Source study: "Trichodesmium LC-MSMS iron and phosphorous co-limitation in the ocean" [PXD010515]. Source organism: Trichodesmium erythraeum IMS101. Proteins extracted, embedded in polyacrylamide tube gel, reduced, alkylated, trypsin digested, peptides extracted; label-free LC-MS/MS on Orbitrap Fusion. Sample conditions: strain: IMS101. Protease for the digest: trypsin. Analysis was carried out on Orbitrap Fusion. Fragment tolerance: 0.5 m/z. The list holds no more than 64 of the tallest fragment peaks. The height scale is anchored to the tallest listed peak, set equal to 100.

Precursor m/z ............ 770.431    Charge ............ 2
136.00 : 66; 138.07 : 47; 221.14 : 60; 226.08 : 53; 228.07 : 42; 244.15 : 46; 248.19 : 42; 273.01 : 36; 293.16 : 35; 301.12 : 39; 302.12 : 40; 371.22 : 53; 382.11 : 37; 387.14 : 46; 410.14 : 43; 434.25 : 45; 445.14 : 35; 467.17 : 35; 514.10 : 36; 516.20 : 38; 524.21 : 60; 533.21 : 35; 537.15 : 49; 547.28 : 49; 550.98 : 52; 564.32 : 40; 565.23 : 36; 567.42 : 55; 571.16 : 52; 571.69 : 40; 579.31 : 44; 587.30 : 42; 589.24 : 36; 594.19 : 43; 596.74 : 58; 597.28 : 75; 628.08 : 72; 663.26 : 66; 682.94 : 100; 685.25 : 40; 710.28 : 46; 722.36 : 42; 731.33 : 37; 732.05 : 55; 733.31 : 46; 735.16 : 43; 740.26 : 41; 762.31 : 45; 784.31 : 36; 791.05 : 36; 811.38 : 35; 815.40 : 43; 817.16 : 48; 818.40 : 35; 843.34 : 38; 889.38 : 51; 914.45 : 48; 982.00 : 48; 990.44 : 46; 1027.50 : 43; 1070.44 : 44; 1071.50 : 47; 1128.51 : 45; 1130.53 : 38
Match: HYQIATELNILPK [50%]; or GLGANVIVTEVDPVR isolated at M+1 [5%]; or other [45%]
The evidence is split between these peptides.
Fragment matches under the best match:
ion	m/z
Imm-Y	136.00
y2	244.15
a2	273.01
b2	301.12
b7	843.34
b9	1070.44